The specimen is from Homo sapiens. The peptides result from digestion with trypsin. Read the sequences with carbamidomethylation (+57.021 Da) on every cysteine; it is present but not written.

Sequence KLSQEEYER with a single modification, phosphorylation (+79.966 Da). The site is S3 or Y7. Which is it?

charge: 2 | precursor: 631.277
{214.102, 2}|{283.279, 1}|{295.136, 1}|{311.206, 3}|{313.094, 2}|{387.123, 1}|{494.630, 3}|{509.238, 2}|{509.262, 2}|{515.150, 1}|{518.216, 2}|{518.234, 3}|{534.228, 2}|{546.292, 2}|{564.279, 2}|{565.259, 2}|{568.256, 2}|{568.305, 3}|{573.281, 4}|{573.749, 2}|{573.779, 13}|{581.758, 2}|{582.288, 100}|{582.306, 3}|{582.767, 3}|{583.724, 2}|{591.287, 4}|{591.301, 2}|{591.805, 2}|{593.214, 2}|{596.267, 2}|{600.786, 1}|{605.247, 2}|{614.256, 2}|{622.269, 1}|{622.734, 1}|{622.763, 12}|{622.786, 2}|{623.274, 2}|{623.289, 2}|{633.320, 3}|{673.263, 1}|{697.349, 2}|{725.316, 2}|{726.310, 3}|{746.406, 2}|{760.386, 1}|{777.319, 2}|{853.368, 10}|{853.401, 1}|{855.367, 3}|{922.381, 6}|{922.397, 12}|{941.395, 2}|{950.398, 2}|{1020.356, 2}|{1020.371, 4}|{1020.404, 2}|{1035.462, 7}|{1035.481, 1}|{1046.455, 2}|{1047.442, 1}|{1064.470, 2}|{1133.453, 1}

Evidence: y4 at 596.267, y5 at 725.316 and y6 at 853.368. Fits S3. Does not fit Y7. The residue carrying it is S3: KLS(+79.97)QEEYER.

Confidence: confident
What each peak is:
parent-98(2+): 582.288
parent-17(2+): 622.763
y7-98: 922.397
y6: 853.368
y7: 1020.371
y8-98(2+): 518.234
b5-98: 568.305
b3-98: 311.206
b6-98: 697.349
b6-18: 777.319
y5: 725.316
y4: 596.267
y8-98: 1035.481
parent-18(2+): 622.269
y8: 1133.453